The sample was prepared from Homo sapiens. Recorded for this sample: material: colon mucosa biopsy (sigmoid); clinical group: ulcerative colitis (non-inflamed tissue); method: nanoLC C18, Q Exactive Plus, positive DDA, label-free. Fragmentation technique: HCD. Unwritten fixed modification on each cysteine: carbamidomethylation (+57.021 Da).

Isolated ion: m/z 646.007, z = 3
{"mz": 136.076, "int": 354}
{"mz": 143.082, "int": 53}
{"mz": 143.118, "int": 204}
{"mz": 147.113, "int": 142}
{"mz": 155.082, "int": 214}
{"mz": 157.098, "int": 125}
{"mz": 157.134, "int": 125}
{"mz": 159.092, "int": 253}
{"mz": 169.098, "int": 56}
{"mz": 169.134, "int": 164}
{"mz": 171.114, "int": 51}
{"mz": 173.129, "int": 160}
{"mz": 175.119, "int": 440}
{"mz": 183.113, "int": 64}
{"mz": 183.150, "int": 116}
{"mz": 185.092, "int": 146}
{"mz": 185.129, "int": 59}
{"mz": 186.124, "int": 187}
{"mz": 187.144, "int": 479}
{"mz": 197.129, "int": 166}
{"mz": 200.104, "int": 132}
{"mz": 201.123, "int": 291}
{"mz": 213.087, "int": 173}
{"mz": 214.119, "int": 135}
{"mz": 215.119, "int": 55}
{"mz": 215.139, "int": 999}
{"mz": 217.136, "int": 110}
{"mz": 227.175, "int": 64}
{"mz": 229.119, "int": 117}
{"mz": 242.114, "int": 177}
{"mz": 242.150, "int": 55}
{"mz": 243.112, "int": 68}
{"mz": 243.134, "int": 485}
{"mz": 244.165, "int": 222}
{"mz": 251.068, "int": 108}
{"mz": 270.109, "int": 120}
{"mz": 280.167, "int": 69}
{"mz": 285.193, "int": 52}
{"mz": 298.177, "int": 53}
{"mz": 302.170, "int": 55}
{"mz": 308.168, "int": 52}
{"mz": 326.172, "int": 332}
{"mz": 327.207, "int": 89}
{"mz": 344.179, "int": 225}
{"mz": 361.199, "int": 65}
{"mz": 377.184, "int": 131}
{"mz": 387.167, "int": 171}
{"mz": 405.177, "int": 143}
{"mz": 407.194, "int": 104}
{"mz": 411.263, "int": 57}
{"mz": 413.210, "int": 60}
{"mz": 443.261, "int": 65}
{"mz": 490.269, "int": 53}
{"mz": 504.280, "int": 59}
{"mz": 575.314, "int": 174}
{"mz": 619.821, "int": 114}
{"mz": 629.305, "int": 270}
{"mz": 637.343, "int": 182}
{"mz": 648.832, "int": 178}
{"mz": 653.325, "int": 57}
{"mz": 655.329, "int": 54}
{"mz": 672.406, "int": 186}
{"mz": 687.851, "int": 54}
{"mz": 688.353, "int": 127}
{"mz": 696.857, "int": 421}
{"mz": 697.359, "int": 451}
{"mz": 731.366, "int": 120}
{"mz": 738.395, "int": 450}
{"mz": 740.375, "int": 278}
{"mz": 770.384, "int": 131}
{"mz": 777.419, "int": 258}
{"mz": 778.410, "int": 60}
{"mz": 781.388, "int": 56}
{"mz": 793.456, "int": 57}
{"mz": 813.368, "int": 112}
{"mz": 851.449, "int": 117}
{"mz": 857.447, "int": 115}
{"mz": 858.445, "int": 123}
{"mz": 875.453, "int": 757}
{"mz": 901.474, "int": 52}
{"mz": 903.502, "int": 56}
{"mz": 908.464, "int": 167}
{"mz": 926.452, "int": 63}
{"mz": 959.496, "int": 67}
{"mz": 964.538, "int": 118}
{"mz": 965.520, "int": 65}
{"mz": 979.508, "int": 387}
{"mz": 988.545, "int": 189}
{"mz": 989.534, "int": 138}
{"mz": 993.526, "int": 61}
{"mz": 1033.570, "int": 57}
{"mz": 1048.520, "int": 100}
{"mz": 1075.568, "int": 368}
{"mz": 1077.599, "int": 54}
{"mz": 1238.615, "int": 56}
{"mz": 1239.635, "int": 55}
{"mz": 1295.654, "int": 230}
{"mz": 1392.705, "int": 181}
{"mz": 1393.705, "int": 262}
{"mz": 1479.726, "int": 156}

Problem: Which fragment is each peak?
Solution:
175.119: y1
361.199: y2
637.343: y4
738.395: y5
875.453: y6
988.545: y7
1075.568: y8
619.821: y9(2+)
1295.654: y10
1392.705: y11
696.857: y11(2+)
1479.726: y12
740.375: y12(2+)
243.134: b2
344.179: b3
857.447: y6-H2O
687.851: y11-H2O(2+)
731.366: y12-H2O(2+)
326.172: b3-H2O
215.139: a2
155.082: internal PG
157.098: internal SP-CO
173.129: internal IS-CO
183.113: internal IS-H2O
185.092: internal SP
201.123: internal IS
242.114: internal SPG
280.167: internal ISP-H2O
298.177: internal ISP
302.170: internal TIS
405.177: internal SPGY
136.076: Imm-Y
159.092: Imm-W
697.359: y11(2+) iso1
858.445: y6-H2O iso1
1393.705: y11 iso1

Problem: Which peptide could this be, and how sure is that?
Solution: LETISPGYSIHTYLWR
Reliability: 0.99
Alternatives: none in contention